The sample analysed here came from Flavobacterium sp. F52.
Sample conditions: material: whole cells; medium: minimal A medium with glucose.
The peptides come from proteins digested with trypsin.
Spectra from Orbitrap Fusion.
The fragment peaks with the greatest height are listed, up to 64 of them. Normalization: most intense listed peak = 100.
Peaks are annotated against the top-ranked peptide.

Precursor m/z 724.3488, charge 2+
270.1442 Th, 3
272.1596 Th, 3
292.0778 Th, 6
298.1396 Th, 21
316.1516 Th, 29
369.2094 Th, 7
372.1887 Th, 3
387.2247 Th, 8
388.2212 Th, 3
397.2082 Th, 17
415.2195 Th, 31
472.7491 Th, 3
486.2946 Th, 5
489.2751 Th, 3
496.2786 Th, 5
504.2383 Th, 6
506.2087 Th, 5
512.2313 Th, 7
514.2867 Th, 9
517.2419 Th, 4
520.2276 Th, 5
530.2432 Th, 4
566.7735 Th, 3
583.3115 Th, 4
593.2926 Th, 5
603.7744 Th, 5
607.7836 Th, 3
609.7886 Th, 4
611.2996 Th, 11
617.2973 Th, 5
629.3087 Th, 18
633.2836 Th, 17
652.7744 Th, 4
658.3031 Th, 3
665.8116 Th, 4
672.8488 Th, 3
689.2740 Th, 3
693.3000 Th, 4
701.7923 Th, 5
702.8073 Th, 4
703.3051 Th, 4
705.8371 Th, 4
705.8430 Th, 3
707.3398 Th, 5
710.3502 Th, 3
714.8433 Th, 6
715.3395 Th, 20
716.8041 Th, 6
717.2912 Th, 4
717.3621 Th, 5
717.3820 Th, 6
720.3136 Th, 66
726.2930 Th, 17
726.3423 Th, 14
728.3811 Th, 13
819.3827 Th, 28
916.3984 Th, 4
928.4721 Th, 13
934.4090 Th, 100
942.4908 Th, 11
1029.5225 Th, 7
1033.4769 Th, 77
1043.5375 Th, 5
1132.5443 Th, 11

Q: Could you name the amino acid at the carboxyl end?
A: Arginine [R].

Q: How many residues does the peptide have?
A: Number of residues: 13.

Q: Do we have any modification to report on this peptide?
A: No, there is none to report.

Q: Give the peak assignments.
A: 504.2383 y4, 633.2836 y5, 720.3136 y6, 819.3827 y7, 934.4090 y8, 1033.4769 y9, 517.2419 y9++, 1132.5443 y10, 566.7735 y10++, 617.2973 y11++, 316.1516 b3, 415.2195 b4, 514.2867 b5, 629.3087 b6, 728.3811 b7, 916.3984 y8-H2O, 665.8116 y12-H2O++, 298.1396 b3-H2O, 397.2082 b4-H2O, 496.2786 b5-H2O, 611.2996 b6-H2O, 387.2247 a4, 486.2946 a5, 715.3395 precursor-H2O++

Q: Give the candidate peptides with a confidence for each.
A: VDTVVDVSEEEAR
Posterior probability: 0.99
Not ruled out: nothing close

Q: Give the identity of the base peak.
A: m/z 934.4090 is y8: the last 8 residues (DVSEEEAR), charge 1+.

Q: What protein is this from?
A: Cysteine synthase (cysM, A0AAC9CWM6, Flavobacterium anhuiense), residues 228 to 240 (shared; other genes: 1).

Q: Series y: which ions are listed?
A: y4, y5, y6, y7, y8, y9, y10 and y11.